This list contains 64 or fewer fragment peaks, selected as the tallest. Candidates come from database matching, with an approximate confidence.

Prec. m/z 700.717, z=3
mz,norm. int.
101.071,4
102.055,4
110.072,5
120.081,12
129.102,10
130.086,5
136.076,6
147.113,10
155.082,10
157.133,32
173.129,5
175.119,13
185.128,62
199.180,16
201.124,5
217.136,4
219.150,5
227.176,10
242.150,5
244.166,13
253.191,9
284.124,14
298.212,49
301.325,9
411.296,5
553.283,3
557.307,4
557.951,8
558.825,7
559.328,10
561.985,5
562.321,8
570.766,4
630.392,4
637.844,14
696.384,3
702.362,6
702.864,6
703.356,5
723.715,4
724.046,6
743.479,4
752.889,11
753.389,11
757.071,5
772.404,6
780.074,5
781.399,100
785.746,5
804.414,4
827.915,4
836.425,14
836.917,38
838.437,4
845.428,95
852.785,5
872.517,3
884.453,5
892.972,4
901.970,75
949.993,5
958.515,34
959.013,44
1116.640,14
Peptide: ALLLQGTESLNRATQSIER (near certain, 99%)
Modified residues: none
Elemental formula: C88H154N28O31
Backbone bonds with an ion: 9 of 18
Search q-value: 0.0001
From protein: Vesicle transport through interaction with t-SNAREs homolog 1B (Vti1b, O88384)
Residues the ladder does not order: A1-L2, S9-R12, A13-E18
Assignments: 175.119 (y1), 804.414 (y7), 637.844 (y11^2), 702.362 (y12^2), 752.889 (y13^2), 781.399 (y14^2), 845.428 (y15^2), 901.970 (y16^2), 958.515 (y17^2), 185.128 (b2), 298.212 (b3), 411.296 (b4), 836.425 (y15-H2O^2), 836.917 (y15-NH3^2), 892.972 (y16-H2O^2), 949.993 (y17-NH3^2), 157.133 (a2), 173.129 (internal-SL-CO), 199.180 (internal-LL-CO), 201.124 (internal-SL), 227.176 (internal-LL), 242.150 (internal-LQ), 101.071 (imm Q), 102.055 (imm E), 702.864 (y12^2+i), 753.389 (y13^2+i), 959.013 (y17^2+i)

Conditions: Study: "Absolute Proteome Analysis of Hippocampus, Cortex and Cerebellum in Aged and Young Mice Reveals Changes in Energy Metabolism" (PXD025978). Taxon: Mus musculus. Sample conditions: strain: C57BL/10J; extract: SDS lysate, MED FASP LysC and trypsin digest. The protease used was trypsin. Spectra were recorded on Q Exactive HF using HCD fragmentation.